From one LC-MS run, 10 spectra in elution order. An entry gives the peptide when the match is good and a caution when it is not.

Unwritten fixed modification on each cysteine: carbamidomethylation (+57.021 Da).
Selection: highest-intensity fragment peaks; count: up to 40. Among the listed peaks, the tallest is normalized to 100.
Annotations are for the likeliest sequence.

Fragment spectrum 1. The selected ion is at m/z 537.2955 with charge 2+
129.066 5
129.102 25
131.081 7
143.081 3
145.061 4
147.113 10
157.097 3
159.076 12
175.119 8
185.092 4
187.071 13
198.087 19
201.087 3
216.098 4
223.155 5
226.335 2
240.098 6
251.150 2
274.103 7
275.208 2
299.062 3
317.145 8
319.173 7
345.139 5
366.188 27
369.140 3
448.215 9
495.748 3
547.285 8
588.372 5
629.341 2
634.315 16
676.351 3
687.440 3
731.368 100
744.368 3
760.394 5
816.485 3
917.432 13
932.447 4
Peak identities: {"y1 +K": 147.113, "y2 +K": 275.208, "y5 +AEL": 588.372, "y6 +V": 687.440, "y7 +E": 816.485, "y1-18": 129.102, "b2-18": 240.098, "b3-18": 369.140}
Interpretation: EQEVAELKK
Match confidence: 90%
Elemental formula: C46H80N12O17
Calculated mass: 1072.5764 Da
Mass error: +0.0 ppm
Stretches of unproven order: E1-Q2, A5-L7
Likely interfering peptide: ASGEPSVESGR (2+, m/z 538.25): b2 159.076, y1 175.119, b3 216.098, y3 319.173, b4 345.139, y4 448.215, y5 547.285, y6 634.315, y7 731.368, y9 917.432

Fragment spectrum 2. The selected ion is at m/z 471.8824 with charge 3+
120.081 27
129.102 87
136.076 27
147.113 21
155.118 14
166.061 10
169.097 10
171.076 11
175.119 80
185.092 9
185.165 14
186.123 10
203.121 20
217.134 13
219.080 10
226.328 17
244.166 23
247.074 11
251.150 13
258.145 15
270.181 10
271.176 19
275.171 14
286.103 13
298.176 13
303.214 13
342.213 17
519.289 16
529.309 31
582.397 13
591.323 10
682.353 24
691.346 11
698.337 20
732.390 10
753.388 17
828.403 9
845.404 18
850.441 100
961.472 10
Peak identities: {"y1 +R": 175.119, "y2 +K": 303.214, "y4 +SE": 519.289, "y5 +Y": 682.353, "y6 +A": 753.388, "y7 +P": 850.441, "b2 +MD": 247.074, "y8-18": 961.472, "a2": 219.080, "imm(Y)": 136.076}
Interpretation: MDSTEPAYSEKR
Match confidence: 99%
Elemental formula: C58H92N16O23S
Calculated mass: 1412.6242 Da
Mass error: +0.8 ppm
Stretches of unproven order: M1-D2, S3-E5, S9-E10

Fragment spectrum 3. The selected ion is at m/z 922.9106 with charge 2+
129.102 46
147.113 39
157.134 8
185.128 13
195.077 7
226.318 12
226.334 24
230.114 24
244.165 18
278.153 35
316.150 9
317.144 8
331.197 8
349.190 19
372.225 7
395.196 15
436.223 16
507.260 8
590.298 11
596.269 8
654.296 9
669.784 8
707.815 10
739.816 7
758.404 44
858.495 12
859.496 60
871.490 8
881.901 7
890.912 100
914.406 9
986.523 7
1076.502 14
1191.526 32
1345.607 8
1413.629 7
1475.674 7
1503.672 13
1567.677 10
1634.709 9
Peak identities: {"y1 +K": 147.113, "y2 +M": 278.153, "y3 +A": 349.190, "y4 +S": 436.223, "y5 +A": 507.260, "y6 +M[Oxidation]": 654.296, "b2 +LA": 185.128, "b9": 1076.502, "b10 +D": 1191.526, "b10^2": 596.269, "b11^2 +M[Oxidation]": 669.784, "b14 +ASA": 1567.677, "y1-18": 129.102, "y6-64": 590.298, "b12-64": 1345.607, "b13-18^2": 739.816, "b14-64": 1503.672, "b15-64": 1634.709, "a2": 157.134, "p-64^2": 890.912, "p-17^2": 914.406, "internal ASA": 230.114}
Interpretation: LAEQAERYDDM[Oxidation]ASAMK
Match confidence: 99%
Elemental formula: C75H121N21O29S2
Calculated mass: 1843.8080 Da
Mass error: -0.8 ppm
Stretches of unproven order: L1-A2, E3-D9

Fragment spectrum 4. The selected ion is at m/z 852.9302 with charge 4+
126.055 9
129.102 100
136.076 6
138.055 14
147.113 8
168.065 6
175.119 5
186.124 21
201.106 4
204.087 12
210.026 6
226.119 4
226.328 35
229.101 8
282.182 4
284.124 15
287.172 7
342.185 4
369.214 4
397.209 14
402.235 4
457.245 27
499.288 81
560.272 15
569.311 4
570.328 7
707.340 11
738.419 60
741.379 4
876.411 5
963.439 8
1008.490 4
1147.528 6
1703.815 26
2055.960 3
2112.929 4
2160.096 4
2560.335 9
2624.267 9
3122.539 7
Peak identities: {"y1 +K": 147.113, "y4 +PSA": 402.235, "y5 +P": 499.288, "y8 +FDD": 876.411, "y9 +S": 963.439, "y29": 3122.539, "b3 +TGK": 287.172, "y1-18": 129.102, "internal PMI": 342.185, "internal PMINL": 569.311, "imm(Y)": 136.076}
Interpretation: TGKPMINLYTDKDTGKPKGEATVSFDDPPSAK
Match confidence: 60%
Other possibilities: something else, 40%

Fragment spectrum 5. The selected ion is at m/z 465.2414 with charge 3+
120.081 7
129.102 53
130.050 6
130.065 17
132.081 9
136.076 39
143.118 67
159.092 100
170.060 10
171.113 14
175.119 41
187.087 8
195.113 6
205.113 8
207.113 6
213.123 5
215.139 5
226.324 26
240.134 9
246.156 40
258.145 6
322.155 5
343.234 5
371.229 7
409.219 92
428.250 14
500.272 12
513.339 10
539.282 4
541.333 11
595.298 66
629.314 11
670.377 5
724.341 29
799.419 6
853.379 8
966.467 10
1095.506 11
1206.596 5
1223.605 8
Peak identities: {"y1 +R": 175.119, "y2 +A": 246.156, "y3 +Y": 409.219, "y3^2": 205.113, "y4 +W": 595.298, "y5 +E": 724.341, "y6 +E": 853.379, "y7 +L": 966.467, "y8 +E": 1095.506, "y9 +K": 1223.605, "b2 +AV": 171.113, "b4 +KE": 428.250, "b5 +L": 541.333, "b6 +E": 670.377, "b7 +E": 799.419, "a2": 143.118, "a5": 513.339, "internal KE-18": 240.134, "internal KE": 258.145, "internal KEL": 371.229, "internal KELE": 500.272, "imm(Y)": 136.076, "imm(W)": 159.092}
Interpretation: AVKELEEWYAR
Match confidence: 99%
Elemental formula: C64H96N16O19
Calculated mass: 1392.7038 Da
Mass error: -1.0 ppm
Stretches of unproven order: A1-V2

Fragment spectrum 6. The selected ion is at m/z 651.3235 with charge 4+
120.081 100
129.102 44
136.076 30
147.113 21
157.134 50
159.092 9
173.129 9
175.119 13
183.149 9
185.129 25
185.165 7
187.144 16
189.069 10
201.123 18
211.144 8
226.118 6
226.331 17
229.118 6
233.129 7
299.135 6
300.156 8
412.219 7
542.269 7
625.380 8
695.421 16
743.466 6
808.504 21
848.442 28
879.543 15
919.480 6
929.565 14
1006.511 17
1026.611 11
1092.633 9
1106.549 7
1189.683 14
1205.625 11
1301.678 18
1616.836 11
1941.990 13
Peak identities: {"y1 +K": 147.113, "y3^2 +LI": 187.144, "y6 +ANH": 695.421, "y7 +L": 808.504, "y8 +A": 879.543, "y9 +F": 1026.611, "b2 +LA": 185.129, "b3 +D": 300.156, "y1-18": 129.102, "a2": 157.134, "internal DI-28": 201.123, "internal DI": 229.118, "imm(F)": 120.081}
Interpretation: LADIDKDGM[Oxidation]LDDEEFALANHLIK
Match confidence: 90%
Elemental formula: C113H180N28O40S
Calculated mass: 2601.2632 Da
Mass error: +0.6 ppm
Stretches of unproven order: L1-A2, I4-E14, A18-H20
Likely interfering peptide: LPYSVLLEIQK (2+, m/z 651.89): b2 211.144, y6 743.466, y8 929.565, y9 1092.633, y10 1189.683

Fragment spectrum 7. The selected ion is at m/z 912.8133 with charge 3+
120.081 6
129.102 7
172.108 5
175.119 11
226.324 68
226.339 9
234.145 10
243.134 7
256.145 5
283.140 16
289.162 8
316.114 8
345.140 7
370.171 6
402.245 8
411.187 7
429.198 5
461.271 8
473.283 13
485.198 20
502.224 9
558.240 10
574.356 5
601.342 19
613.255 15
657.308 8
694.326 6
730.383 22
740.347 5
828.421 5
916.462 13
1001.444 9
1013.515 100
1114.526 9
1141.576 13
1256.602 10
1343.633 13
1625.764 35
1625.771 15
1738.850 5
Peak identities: {"y2 +SK": 234.145, "y4 +NI": 461.271, "y5 +L": 574.356, "b8": 694.326, "y1-18": 129.102}
Interpretation: AGHQSAAASNLSGLSLQEAQQILNISK
Match confidence: 60%
Other possibilities: something else, 40%

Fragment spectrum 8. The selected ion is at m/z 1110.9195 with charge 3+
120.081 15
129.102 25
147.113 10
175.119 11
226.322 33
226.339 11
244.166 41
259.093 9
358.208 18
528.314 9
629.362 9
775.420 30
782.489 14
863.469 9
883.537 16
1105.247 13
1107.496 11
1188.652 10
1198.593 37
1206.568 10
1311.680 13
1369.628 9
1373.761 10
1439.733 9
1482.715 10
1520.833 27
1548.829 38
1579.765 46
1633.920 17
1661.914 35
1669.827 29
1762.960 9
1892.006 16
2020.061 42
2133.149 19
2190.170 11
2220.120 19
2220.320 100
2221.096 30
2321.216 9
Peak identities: {"y1 +K": 147.113, "y2 +P": 244.166, "y3 +N": 358.208, "y5 +GL": 528.314, "y6 +T": 629.362, "y8 +SF": 863.469, "y11 +GMF": 1198.593, "y12 +I": 1311.680, "y13 +Q": 1439.733, "y15 +TE": 1669.827, "b7": 782.489, "b8 +T": 883.537, "b14": 1548.829, "b15 +I": 1661.914, "b16 +T": 1762.960, "b17 +E": 1892.006, "b18 +Q": 2020.061, "b19 +I": 2133.149, "b20 +G": 2190.170, "b21 +M": 2321.216, "y1-18": 129.102, "a14": 1520.833, "a15": 1633.920, "p-17^3": 1105.247, "imm(F)": 120.081}
Interpretation: ARLEALKTPGTWSHITEQIGMFSFTGLNPK
Match confidence: 99%
Elemental formula: C151H236N40O43S
Calculated mass: 3329.7231 Da
Mass error: +4.1 ppm
Stretches of unproven order: A1-K7, P9-H14, S23-F24, G26-L27

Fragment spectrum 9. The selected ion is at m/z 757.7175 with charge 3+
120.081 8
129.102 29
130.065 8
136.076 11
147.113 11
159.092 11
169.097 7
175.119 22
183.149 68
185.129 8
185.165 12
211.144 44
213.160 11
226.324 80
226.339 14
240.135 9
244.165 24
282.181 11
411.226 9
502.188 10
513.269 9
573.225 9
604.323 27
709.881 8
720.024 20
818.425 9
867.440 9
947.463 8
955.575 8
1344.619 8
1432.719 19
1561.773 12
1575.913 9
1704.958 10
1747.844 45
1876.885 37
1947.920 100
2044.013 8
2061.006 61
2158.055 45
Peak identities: {"y1 +R": 175.119, "y5": 604.323, "y7 +VD": 818.425, "y8 +E": 947.463, "y12": 1432.719, "y13 +E": 1561.773, "y14 +W": 1747.844, "y15 +E": 1876.885, "y16 +A": 1947.920, "y17 +L": 2061.006, "y18 +P": 2158.055, "y18^3": 720.024, "b2 +IP": 211.144, "a2": 183.149, "internal LA": 185.129, "internal PLA": 282.181, "internal PLAE": 411.226, "imm(W)": 159.092}
Interpretation: IPLAEWESRIEEVDAQMVR
Match confidence: 99%
Elemental formula: C99H159N27O32S
Calculated mass: 2270.1365 Da
Mass error: -2.6 ppm
Stretches of unproven order: S8-E11, V13-D14, A15-V18

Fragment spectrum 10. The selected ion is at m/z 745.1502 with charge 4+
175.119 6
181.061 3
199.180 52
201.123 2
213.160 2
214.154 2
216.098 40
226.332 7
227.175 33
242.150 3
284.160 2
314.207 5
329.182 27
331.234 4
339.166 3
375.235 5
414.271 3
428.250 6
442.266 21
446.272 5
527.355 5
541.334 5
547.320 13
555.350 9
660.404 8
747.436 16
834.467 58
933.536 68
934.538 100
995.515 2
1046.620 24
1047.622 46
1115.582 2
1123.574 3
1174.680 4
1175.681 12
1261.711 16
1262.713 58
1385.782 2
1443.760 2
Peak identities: {"y1 +R": 175.119, "y8": 995.515, "y9 +Q": 1123.574}
Interpretation: NAPPAVAAAVTHEAISQLLQTDLSEFKR
Match confidence: 60%
Other possibilities: something else, 40%

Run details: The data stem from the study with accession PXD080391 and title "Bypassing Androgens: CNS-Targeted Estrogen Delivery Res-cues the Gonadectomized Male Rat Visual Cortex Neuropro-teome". Sample from Rattus norvegicus. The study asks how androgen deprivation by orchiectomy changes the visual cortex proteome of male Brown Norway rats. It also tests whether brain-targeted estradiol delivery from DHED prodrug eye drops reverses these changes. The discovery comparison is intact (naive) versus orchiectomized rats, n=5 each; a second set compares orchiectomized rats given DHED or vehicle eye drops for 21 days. Recorded for this sample: strain: Brown Norway; material: visual cortex; treatment: orchiectomy. The proteins had been digested by trypsin. The peptides were measured on Orbitrap Exploris 480.